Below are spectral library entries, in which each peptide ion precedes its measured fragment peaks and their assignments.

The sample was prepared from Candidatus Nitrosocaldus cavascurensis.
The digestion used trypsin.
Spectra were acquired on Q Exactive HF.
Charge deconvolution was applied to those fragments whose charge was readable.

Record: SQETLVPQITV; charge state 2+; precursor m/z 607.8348
86.097; I=97 (L/I immonium)
88.432; I=5
91.491; I=5
98.049; I=4
101.071; I=13 (Q immonium)
102.753; I=5
105.066; I=13
115.087; I=14
118.087; I=6 (y1)
133.086; I=7
136.076; I=53
141.751; I=5
145.238; I=4
167.056; I=5
173.129; I=8
181.098; I=5
187.144; I=8
198.124; I=9
199.181; I=16
201.123; I=10 (y2-H2O)
202.204; I=4
215.139; I=17
216.098; I=37 (b2)
217.134; I=5
219.134; I=50 (y2)
221.084; I=8
225.043; I=14
226.119; I=100
227.175; I=8
239.095; I=22
242.150; I=13
284.161; I=5
294.182; I=9
299.063; I=11
303.882; I=11
311.208; I=6
313.113; I=5
326.170; I=10
339.203; I=43 (internal PQI)
345.140; I=10 (b3)
357.143; I=5
359.028; I=6
377.664; I=5
379.233; I=6
381.214; I=12
422.240; I=11
428.178; I=16 (b4-H2O)
438.273; I=8 (internal LVPQ)
440.250; I=21 (internal PQIT)
446.189; I=12 (b4)
523.251; I=6
531.272; I=6 (a5)
539.318; I=10 (y5-H2O)
541.261; I=22 (b5-H2O)
557.329; I=53 (y5)
559.273; I=14 (b5)
580.148; I=5
604.345; I=14
640.331; I=19 (b6-H2O)
658.341; I=15 (b6)
883.446; I=7 (b8)
918.504; I=9
989.539; I=10
1049.628; I=7
Probability correct: 0.99

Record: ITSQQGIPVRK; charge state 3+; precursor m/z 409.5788
86.097; I=78 (L/I immonium)
101.071; I=8 (Q immonium)
105.066; I=3
110.072; I=36
129.102; I=9 (y1-H2O)
130.086; I=3 (y1-NH3)
136.076; I=7
142.123; I=4
143.118; I=2
147.113; I=4 (y1)
153.102; I=2
158.093; I=2
158.964; I=6
175.119; I=4
181.097; I=2
181.134; I=5
183.149; I=28
187.144; I=10 (a2)
197.092; I=3
199.108; I=3
211.144; I=17
215.139; I=6 (b2)
216.098; I=7
252.109; I=4
253.096; I=8
254.150; I=33
279.182; I=4
280.166; I=22
281.197; I=3
294.181; I=6
295.213; I=55
297.192; I=45
299.171; I=2 (internal QGI)
339.239; I=31
353.228; I=2 (internal PVR)
367.234; I=100 (internal GIPV)
371.241; I=14
382.281; I=17
391.235; I=5
392.265; I=8
393.249; I=11
401.178; I=2 (internal SQQG)
430.229; I=2 (b4)
454.775; I=2
482.309; I=2 (y4-NH3)
499.335; I=82 (y4)
525.235; I=2
541.346; I=2
558.288; I=4 (b5)
564.317; I=2
565.319; I=11
579.288; I=2
597.298; I=3 (b6-H2O)
615.311; I=6 (b6)
669.441; I=16 (y6)
679.344; I=2
680.346; I=23
780.471; I=3 (y7-NH3)
797.499; I=15 (y7)
800.399; I=9
817.416; I=30
817.487; I=6
1012.588; I=9 (y9)
1113.638; I=11 (y10)
Probability correct: 0.99

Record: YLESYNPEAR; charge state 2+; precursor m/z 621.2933
86.097; I=23 (L/I immonium)
87.056; I=3 (N immonium)
100.113; I=5
102.055; I=2 (E immonium)
110.072; I=1
120.081; I=6
129.102; I=5
136.076; I=81 (Y immonium)
143.118; I=3
147.113; I=2
158.964; I=2
175.119; I=8 (y1)
191.118; I=7
199.072; I=3 (internal ES-H2O)
210.121; I=1
211.118; I=1
211.129; I=2
215.139; I=5 (internal LE-CO)
217.083; I=2 (internal ES)
219.113; I=1
223.108; I=1
226.155; I=2
233.092; I=1
243.134; I=5 (internal LE)
244.093; I=3
244.166; I=12
246.156; I=14 (y2)
249.160; I=86 (a2)
277.155; I=34 (b2)
278.114; I=2 (internal YN)
298.139; I=1 (internal PEA)
330.165; I=1 (internal LES)
343.161; I=1
362.136; I=2
406.197; I=3 (b3)
428.718; I=1
431.156; I=2
455.226; I=7 (y4-NH3)
472.252; I=27 (y4)
475.222; I=2 (b4-H2O)
503.245; I=2
552.671; I=2
562.671; I=2
568.710; I=2
569.267; I=3 (y5-NH3)
586.294; I=18 (y5)
603.324; I=1
680.286; I=1
749.357; I=19 (y6)
818.389; I=1
819.369; I=1 (y7-NH3)
836.390; I=57 (y7)
837.311; I=1
947.420; I=14 (y8-H2O)
965.433; I=100 (y8)
1078.514; I=13 (y9)
1080.319; I=2
1112.439; I=1
1130.442; I=2
1134.419; I=11
1152.427; I=13
1178.438; I=3
1196.458; I=6
1203.537; I=1
Probability correct: 0.99

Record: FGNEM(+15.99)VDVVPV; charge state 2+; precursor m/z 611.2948
86.097; I=6
91.058; I=1
120.081; I=2 (F immonium)
158.964; I=2
167.055; I=3
169.134; I=2
215.139; I=100 (y2)
221.084; I=2
228.134; I=2
239.095; I=6
240.095; I=2
247.111; I=1 (internal M(+15.99)V)
285.008; I=4
299.060; I=8
314.207; I=1 (y3)
355.067; I=38
362.138; I=2 (internal M(+15.99)VD)
373.080; I=2
374.079; I=3
391.128; I=1 (internal NEM(+15.99))
416.036; I=3
418.996; I=1
419.993; I=3
448.149; I=1 (internal GNEM(+15.99))
448.183; I=2 (b4)
461.206; I=1 (internal M(+15.99)VDV)
473.171; I=1
502.229; I=1
578.192; I=1 (b5-NH3)
595.217; I=3 (b5)
613.260; I=1
630.290; I=1 (b6-CH4SO)
633.335; I=1
649.264; I=2
666.291; I=1 (a6)
677.261; I=2 (b6-NH3)
694.286; I=3 (b6)
745.314; I=1 (b7-CH4SO)
791.303; I=1 (b7-H2O)
792.285; I=2 (b7-NH3)
809.313; I=7 (b7)
827.357; I=1
844.385; I=2 (b8-CH4SO)
863.358; I=2
880.389; I=2 (a8)
891.355; I=3 (b8-NH3)
908.381; I=5 (b8)
Probability correct: 0.99

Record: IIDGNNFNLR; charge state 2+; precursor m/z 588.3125
84.045; I=2
86.097; I=100 (L/I immonium)
87.056; I=2 (N immonium)
101.071; I=2
102.055; I=3
120.081; I=3 (F immonium)
129.102; I=5
136.076; I=10
158.092; I=2 (y1-NH3)
158.964; I=2
173.129; I=2
175.119; I=12 (y1)
183.113; I=2
187.144; I=4
195.076; I=2
199.072; I=2
199.180; I=55 (a2)
201.123; I=4 (internal ID-CO)
204.134; I=2
207.113; I=3
210.212; I=2
210.224; I=3
213.087; I=1
215.139; I=2
227.176; I=9 (b2)
228.134; I=2 (internal NL)
229.118; I=3 (internal ID)
235.108; I=2
254.149; I=2
272.160; I=2
274.187; I=5
288.203; I=2 (y2)
290.146; I=2
310.103; I=4
328.114; I=8
342.202; I=2 (b3)
374.903; I=2
402.245; I=3 (y3)
403.229; I=5
452.881; I=2
457.156; I=4
489.159; I=2
516.314; I=6
549.313; I=4 (y4)
567.237; I=2
617.357; I=4
618.364; I=15
630.356; I=3
644.336; I=2
663.357; I=5 (y5)
701.395; I=1
717.432; I=6
777.399; I=4 (y6)
793.416; I=4
817.391; I=2 (y7-NH3)
834.420; I=32 (y7)
931.434; I=3 (y8-H2O)
932.421; I=6 (y8-NH3)
947.490; I=2
949.447; I=91 (y8)
962.502; I=2
1045.514; I=2 (y9-NH3)
1062.530; I=11 (y9)
1130.557; I=2
Probability correct: 0.99

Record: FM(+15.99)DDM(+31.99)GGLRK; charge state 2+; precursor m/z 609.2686
84.081; I=2 (K-NH3 immonium)
91.058; I=6
110.072; I=2
115.780; I=1
120.081; I=22 (F immonium)
129.102; I=3 (y1-H2O)
130.087; I=2 (y1-NH3)
147.113; I=3 (y1)
149.045; I=4
158.964; I=13
167.055; I=11
175.119; I=1
203.118; I=7
210.318; I=3
210.330; I=2
214.086; I=26
221.084; I=6
225.043; I=5
227.040; I=2
231.113; I=5 (b2-CH4SO)
239.095; I=30
241.092; I=2
283.111; I=2
285.009; I=12
295.111; I=4 (b2)
299.061; I=21
303.019; I=2
303.214; I=2 (y2)
311.105; I=2
339.035; I=1
341.145; I=2
344.976; I=3
346.140; I=2 (b3-CH4SO)
355.070; I=100
359.030; I=1
373.081; I=11
400.986; I=2
404.703; I=2 (y7^2)
415.036; I=8
416.297; I=2 (y3)
418.995; I=9
462.217; I=3 (y8^2)
467.344; I=1
489.054; I=3
512.810; I=2
513.221; I=3
530.339; I=5 (y5)
549.297; I=1
554.762; I=1
576.803; I=2
693.373; I=6 (y6)
795.327; I=4
808.399; I=9 (y7)
905.411; I=1 (y8-H2O)
923.424; I=34 (y8)
1006.463; I=16 (y9-CH4SO)
1019.463; I=1
1025.442; I=1
1070.461; I=13 (y9)
1101.410; I=4
1135.515; I=3
1153.529; I=40
1217.526; I=24 (precursor)
1217.637; I=4
Probability correct: 0.90